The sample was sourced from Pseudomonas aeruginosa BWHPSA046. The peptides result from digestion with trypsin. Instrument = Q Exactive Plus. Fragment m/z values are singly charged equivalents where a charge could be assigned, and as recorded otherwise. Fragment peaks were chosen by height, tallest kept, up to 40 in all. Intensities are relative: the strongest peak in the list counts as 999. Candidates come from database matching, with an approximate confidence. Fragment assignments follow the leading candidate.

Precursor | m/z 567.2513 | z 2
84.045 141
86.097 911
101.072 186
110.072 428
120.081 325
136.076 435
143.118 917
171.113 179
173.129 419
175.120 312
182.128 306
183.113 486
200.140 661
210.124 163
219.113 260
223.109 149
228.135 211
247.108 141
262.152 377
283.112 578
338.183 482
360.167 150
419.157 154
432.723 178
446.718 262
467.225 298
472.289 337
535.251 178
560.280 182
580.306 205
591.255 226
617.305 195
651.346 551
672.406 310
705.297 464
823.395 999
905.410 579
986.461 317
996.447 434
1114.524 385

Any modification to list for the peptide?
Yes. To report: oxidation on M1 and carbamidomethylation on D3.

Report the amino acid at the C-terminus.
It is arginine (R).

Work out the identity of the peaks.
y6 (823.40); immonium L/I (86.10); a2 (283.11); y5 (651.35); y2 (338.18); immonium Y (136.08); y7 (986.46); y1 (175.12); y3 (467.23); y4 (580.31); precursor-CH4SO 2+ (535.25); b3-CH4SO (419.16); immonium E-H2O (84.05); b2-CH4SO (247.11)

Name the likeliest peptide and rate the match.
{"M[Oxidation]YD[Carbamidomethyl]AIEYR": "90%"}

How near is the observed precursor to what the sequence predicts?
The expected m/z is 567.2502, making the error +1.9 ppm.

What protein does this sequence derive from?
Ornithine carbamoyltransferase, catabolic (arcB, P08308), residues 101 to 108.

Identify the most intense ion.
That peak, m/z 823.395, is y6: the last 6 residues (DAIEYR), charge 1+.